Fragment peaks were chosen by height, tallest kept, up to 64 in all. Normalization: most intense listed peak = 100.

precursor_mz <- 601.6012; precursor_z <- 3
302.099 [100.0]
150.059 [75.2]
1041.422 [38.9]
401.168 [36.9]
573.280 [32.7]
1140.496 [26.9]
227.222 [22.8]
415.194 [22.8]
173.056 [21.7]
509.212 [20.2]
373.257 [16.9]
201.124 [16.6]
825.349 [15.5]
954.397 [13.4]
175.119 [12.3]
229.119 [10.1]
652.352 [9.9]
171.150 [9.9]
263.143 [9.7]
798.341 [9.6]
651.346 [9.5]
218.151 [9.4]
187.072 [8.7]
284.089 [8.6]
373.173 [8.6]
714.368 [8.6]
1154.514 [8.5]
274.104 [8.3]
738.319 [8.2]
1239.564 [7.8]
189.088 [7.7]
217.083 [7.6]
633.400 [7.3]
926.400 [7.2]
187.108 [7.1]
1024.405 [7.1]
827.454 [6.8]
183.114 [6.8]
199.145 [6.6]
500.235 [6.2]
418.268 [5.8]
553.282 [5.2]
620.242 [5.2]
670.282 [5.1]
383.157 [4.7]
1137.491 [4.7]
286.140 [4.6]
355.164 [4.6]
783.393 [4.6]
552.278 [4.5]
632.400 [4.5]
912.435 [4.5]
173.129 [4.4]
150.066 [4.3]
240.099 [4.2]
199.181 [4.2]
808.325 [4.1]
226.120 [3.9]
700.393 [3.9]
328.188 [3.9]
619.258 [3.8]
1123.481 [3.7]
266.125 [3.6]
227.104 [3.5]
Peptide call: DGEVVSESTQHQQDLM, 90%
PTMs: none; Molecular formula: C72H115N21O31S; Matched intensity: 39%; Cleavages seen: 6 of 15; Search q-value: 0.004; Taxon: Danio rerio; Stretches of unproven order: D1-G2, S6-D14
Interpreted peaks: {"150.059": "y1", "173.056": "b2", "263.143": "y2", "274.104": "a3", "284.089": "b3-H2O", "286.140": "GEV internal", "302.099": "b3", "328.188": "EVV internal", "373.173": "a4", "383.157": "b4-H2O", "401.168": "b4", "500.235": "b5", "509.212": "HQQD internal"}
Probably mixed in: TAIHEVMEQQTISIAK, 3+, precursor 600.32. Ions: y2 218.151, y4 418.268, b5 552.278, y6 632.400, b6 651.346

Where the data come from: The sample was prepared from Danio rerio. Peptides were generated by digestion with trypsin. The peptide ions were fragmented by HCD.